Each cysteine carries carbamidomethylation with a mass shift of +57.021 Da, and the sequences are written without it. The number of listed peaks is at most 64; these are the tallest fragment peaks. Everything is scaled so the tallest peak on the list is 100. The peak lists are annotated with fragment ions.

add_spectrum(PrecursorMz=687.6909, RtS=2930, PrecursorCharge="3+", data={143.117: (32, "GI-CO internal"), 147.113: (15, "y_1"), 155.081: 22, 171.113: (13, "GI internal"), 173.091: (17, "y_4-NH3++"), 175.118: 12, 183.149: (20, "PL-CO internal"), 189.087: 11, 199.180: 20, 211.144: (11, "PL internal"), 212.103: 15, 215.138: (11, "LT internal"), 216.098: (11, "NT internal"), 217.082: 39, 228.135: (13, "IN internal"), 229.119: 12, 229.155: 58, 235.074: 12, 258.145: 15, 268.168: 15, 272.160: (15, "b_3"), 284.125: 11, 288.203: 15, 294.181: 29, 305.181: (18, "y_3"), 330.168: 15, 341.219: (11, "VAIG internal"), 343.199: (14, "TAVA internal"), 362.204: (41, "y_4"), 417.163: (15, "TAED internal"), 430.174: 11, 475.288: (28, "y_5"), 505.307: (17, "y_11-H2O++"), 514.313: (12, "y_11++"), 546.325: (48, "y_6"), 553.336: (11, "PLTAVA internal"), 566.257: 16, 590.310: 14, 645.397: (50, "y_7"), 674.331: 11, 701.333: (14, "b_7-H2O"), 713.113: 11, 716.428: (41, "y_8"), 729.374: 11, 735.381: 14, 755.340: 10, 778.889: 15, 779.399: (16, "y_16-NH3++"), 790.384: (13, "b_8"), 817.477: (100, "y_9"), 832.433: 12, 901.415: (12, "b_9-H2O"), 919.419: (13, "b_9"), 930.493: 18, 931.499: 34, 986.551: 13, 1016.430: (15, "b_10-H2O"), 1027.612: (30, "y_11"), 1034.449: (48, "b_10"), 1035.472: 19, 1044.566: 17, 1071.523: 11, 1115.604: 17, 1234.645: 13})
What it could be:
#1 TGINTMTAEDPLTAVAIGTGK | 0.99
PTMs: none | Calculated monoisotopic mass: 2060.0460 Da | Precursor error: +2.4 ppm | Share of listed intensity explained: 56% | Bonds covered: 12 of 20 | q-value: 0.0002 | Organism: Anaerostipes caccae | Observed mass: 2060.051 Da

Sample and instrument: Species in the dataset: Anaerostipes caccae and Pseudoramibacter alactolyticus. The proteins had been digested by trypsin. Spectra from Q Exactive, fragmentation method HCD.